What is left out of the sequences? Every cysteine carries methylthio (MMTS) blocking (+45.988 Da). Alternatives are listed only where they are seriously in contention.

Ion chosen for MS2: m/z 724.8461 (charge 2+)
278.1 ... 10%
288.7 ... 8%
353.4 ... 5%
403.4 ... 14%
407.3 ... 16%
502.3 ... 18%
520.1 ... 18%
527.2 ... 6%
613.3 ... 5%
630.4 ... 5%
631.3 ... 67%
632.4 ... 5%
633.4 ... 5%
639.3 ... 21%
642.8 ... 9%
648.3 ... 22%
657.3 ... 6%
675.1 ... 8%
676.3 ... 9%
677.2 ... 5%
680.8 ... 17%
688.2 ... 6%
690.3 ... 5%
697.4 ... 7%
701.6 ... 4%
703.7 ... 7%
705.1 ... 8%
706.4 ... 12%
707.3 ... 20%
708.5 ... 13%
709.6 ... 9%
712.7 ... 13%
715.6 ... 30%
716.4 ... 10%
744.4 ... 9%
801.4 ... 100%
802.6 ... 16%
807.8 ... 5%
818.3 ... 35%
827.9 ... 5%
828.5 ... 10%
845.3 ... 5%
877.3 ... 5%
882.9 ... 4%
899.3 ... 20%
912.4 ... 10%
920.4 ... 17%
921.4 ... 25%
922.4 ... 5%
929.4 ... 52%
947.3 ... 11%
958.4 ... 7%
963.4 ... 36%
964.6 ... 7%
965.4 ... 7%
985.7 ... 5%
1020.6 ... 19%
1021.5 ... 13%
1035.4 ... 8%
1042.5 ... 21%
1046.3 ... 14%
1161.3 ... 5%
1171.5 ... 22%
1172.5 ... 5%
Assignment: CQELQGIEVDLR [99%]
Formula: C59H101N17O21S2 | Monoisotopic mass: 1447.6799 Da | Matched intensity: 54% | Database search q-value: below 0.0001 | Protein match: Alpha-taxilin (BEMITA_LOCUS9679, A0A9P0C5W7) | Taxon: Bemisia tabaci | Order not fixed by the main ion series: C1-Q2, L11-R12
Labelled peaks:
403.4,y3
502.3,y4
631.3,y5
744.4,y6
801.4,y7
929.4,y8
1042.5,y9
1171.5,y10
278.1,b2
407.3,b3
520.1,b4
648.3,b5
705.1,b6
818.3,b7
947.3,b8
1046.3,b9
1161.3,b10
613.3,y5-H2O
912.4,y8-NH3
688.2,b6-NH3
715.6,parent-H2O++
632.4,y5 isotope
1172.5,y10 isotope

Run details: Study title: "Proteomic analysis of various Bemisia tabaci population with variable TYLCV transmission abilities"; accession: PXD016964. Organism of origin: Bemisia tabaci. Sample details: material: whole adult insects; medium: cotton seedlings. Proteolysis: trypsin. What were the spectra measured on? LTQ Orbitrap Velos. Expect fragment mass errors of up to 0.5 m/z.